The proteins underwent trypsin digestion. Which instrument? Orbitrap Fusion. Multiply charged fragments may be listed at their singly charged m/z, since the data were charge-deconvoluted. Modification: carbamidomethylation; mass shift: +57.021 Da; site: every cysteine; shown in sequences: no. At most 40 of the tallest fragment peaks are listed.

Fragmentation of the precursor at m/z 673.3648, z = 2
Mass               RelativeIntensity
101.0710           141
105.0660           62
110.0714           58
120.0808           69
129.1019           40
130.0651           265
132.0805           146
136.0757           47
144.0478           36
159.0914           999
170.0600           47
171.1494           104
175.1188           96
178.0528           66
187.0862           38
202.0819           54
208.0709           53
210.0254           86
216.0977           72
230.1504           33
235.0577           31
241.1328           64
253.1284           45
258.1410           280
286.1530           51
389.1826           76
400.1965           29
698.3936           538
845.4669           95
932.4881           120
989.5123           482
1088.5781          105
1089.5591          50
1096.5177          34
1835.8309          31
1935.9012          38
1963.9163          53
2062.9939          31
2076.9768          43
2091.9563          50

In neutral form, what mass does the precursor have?
1344.715 Da = 2 × (m/z − 1.00728).

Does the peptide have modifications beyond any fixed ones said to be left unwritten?
No modification to report.

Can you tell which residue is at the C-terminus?
Arginine [R].

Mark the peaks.
y6+ 698.3936; y9+ 989.5123; b3+ 258.1410; imm(Q) 101.0710; y8+ 932.4881; y10+ 1088.5781; y1+ 175.1188; y7+ 845.4669; int GSFP 389.1826; imm(F) 120.0808; y2-NH3+ 286.1530; a3+ 230.1504; y3-NH3+ 400.1965

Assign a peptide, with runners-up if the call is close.
SGIVGSFPALNQR (near certain)

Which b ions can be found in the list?
b3.